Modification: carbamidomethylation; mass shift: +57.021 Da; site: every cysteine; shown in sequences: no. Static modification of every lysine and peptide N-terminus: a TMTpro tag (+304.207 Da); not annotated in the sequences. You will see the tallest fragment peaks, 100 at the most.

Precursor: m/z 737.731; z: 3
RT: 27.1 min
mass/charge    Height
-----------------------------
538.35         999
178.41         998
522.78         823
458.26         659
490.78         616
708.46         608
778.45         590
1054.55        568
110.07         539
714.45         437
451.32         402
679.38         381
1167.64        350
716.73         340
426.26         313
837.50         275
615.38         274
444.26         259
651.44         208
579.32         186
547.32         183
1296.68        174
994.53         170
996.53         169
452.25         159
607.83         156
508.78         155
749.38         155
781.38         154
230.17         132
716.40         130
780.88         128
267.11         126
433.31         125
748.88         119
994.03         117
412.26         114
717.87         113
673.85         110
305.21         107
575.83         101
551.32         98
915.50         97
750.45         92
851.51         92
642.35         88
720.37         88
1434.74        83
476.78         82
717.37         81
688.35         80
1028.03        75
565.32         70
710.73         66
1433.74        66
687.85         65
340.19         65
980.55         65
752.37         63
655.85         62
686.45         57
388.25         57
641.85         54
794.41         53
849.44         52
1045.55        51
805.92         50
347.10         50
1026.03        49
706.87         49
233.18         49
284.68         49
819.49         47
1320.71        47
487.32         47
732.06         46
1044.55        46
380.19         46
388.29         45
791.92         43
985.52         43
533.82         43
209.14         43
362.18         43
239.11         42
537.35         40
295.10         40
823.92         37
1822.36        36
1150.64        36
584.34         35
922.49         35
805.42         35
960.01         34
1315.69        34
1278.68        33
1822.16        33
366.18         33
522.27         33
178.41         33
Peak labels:
| m/z | ion |
|---|---|
| 451.32 | y_1 |
| 538.35 | y_2 |
| 651.44 | y_3 |
| 708.46 | y_4 |
| 837.50 | y_5 |
| 1054.55 | y_7 |
| 1167.64 | y_8 |
| 1296.68 | y_9 |
| 1433.74 | y_10 |
| 717.37 | y_10^2+ |
| 452.25 | b_1 |
| 551.32 | b_2 |
| 679.38 | b_3 |
| 778.45 | b_4 |
| 915.50 | b_5 |
| 458.26 | b_5^2+ |
| 1044.55 | b_6 |
| 522.78 | b_6^2+ |
| 579.32 | b_7^2+ |
| 607.83 | b_8^2+ |
| 687.85 | b_9^2+ |
| 752.37 | b_10^2+ |
| 780.88 | b_11^2+ |
| 433.31 | y_1-H2O |
| 819.49 | y_5-H2O |
| 1278.68 | y_9-H2O |
| 487.32 | b_2-CH4SO |
| 615.38 | b_3-CH4SO |
| 714.45 | b_4-CH4SO |
| 851.51 | b_5-CH4SO |
| 980.55 | b_6-CH4SO |
| 750.45 | a_4 |
| 716.40 | p-CH4SO^3+ |
| 732.06 | p-NH3^3+ |
| 239.11 | int(HE-CO) |
| 267.11 | int(HE) |
| 347.10 | int(GCE) |
| 362.18 | int(HEL-H2O) |
| 366.18 | int(VHE) |
| 380.19 | int(HEL) |
| 110.07 | imm H |
| 305.21 | cleaved tag |
| 688.35 | b_9^2+ 13C |
| 717.87 | y_10^2+ 13C |
| 781.38 | b_11^2+ 13C |
| 1045.55 | b_6 13C |
| 1434.74 | y_10 13C |
Leading candidate: M[Oxidation]VQVHELGCEGISK
Confidence in the match: confident
Mods: oxidation on M1; Backbone bonds with an ion: 13 of 13; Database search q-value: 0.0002; Source protein: Protein transport protein Sec23A (SEC23A, Q15436); Protein positions: 172-185; Protein's organism: Homo sapiens; Measured neutral mass: 2210.171 Da; Order taken from the database: none

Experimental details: Sample species: Homo sapiens. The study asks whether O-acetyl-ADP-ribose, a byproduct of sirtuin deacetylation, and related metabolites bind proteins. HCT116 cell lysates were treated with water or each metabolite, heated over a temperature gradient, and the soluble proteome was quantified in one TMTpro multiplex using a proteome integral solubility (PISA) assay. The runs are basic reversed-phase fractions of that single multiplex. Proteolysis: trypsin. Measured on Orbitrap Fusion Lumos (HCD).